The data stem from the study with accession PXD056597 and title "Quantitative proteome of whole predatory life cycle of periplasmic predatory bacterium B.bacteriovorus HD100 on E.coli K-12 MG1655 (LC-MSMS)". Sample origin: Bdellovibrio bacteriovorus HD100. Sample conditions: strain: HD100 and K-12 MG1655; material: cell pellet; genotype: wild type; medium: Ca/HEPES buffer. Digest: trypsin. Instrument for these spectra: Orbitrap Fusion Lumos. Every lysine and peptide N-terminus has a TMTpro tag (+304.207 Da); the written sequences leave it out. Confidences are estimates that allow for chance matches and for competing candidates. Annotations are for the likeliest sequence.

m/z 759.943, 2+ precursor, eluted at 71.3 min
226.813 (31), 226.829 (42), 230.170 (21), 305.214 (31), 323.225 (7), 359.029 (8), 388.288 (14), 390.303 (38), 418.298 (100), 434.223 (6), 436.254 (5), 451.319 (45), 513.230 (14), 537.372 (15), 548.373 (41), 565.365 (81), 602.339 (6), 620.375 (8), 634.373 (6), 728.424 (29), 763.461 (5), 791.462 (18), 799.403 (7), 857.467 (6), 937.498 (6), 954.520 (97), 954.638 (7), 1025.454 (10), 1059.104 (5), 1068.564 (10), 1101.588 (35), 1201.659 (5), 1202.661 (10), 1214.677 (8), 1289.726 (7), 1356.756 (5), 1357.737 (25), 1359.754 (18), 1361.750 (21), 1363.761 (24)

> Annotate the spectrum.
m/z 451.319: y1 +K
m/z 728.424: y3 +YN
m/z 857.467: y4 +E
m/z 1101.588: y6 +FP
m/z 418.298: b1 +L
m/z 565.365: b2 +F
m/z 791.462: b4 +PE
m/z 954.520: b5 +Y
m/z 1068.564: b6 +N
m/z 937.498: y5-NH3
m/z 390.303: a1
m/z 537.372: a2
m/z 763.461: a4
m/z 305.214: intact tag

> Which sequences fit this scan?
LFPEYNK, very high

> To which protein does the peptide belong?
Stress response kinase A (srkA, Q6MH53), residues 299 to 305.

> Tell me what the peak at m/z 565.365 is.
m/z: 565.365 | Ion: b2 | Description: the first 2 residues (LF), charge 1+

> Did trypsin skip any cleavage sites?
No, none.

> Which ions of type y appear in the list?
y1, y3, y4 and y6.